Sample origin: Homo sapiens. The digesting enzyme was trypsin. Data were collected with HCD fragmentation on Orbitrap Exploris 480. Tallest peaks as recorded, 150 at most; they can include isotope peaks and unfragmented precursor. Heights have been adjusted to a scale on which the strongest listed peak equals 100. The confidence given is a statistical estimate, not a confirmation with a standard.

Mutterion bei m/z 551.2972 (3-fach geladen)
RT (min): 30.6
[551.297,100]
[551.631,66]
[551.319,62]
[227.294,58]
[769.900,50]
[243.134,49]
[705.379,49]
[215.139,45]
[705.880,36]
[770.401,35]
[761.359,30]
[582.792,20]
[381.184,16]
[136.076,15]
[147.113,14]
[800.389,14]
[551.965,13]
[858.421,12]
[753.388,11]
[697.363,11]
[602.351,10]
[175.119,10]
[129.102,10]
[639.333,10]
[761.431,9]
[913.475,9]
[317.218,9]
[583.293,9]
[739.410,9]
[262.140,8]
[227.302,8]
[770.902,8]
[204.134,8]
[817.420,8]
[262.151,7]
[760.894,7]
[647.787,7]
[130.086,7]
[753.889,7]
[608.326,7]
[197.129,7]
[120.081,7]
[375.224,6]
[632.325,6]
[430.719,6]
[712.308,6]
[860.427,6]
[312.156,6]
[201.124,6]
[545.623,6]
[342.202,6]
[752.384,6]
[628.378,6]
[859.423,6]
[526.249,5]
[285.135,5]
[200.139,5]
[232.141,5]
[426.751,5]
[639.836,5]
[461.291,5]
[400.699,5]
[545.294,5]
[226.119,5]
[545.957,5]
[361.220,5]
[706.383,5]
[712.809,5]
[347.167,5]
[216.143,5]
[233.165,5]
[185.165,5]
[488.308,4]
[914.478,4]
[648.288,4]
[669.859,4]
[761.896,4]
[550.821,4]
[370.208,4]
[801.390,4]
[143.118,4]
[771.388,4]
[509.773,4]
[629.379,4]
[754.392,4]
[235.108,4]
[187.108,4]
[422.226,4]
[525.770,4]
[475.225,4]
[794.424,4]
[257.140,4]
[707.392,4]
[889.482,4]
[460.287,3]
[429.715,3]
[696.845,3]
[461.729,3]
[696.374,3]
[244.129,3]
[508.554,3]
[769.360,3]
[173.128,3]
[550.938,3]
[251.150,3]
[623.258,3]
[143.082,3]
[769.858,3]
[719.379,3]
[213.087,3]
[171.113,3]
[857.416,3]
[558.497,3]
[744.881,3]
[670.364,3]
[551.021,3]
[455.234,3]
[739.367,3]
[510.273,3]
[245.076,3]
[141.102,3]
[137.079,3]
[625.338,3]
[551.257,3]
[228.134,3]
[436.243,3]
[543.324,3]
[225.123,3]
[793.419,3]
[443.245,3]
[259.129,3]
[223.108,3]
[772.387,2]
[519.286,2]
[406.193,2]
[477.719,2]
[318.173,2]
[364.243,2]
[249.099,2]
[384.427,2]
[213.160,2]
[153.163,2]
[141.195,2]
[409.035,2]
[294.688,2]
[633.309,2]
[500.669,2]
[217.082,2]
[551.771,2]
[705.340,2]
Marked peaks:
147.113  y1
262.140  y2
375.224  y3
488.308  y4
602.351  y5
739.410  y6
370.208  y6++
426.751  y7++
669.859  y11++
705.379  y12++
769.900  y13++
243.134  b2
800.389  b7
400.699  b7++
913.475  b8
525.770  b9++
582.792  b10++
639.333  b11++
753.388  b13++
129.102  y1-H2O
130.086  y1-NH3
244.129  y2-H2O
696.374  y12-H2O++
760.894  y13-H2O++
225.123  b2-H2O
744.881  b13-NH3++
215.139  a2
545.294  precursor-H2O+++
545.623  precursor-NH3+++
551.297  precursor+++
200.139  int(NL-CO)
228.134  int(NL)
251.150  int(LH)
342.202  int(LLD)
216.143  a2 iso1
545.957  precursor-NH3+++ iso1
551.631  precursor+++ iso1
551.965  precursor+++ iso2
583.293  b10++ iso1
639.836  b11++ iso1
670.364  y11++ iso1
705.880  y12++ iso1
706.383  y12++ iso2
753.889  b13++ iso1
754.392  b13++ iso2
770.401  y13++ iso1
770.902  y13++ iso2
801.390  b7 iso1
914.478  b8 iso1
Peptide: IEASRNELHNLLDK [very high, 99%]
PTMs: none | Molecular formula: C70H118N22O24 | Error: +0.5 ppm | Intensity explained: 55% | Cleavages seen: 10 of 13 | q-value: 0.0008 | Protein match: ADP-ribosylation factor-like protein 8B (ARL8B, Q9NVJ2) | Residues: 104-117 | Protein's organism: Homo sapiens | Measured neutral mass: 1650.870 Da | Residues the ladder does not order: S4-E7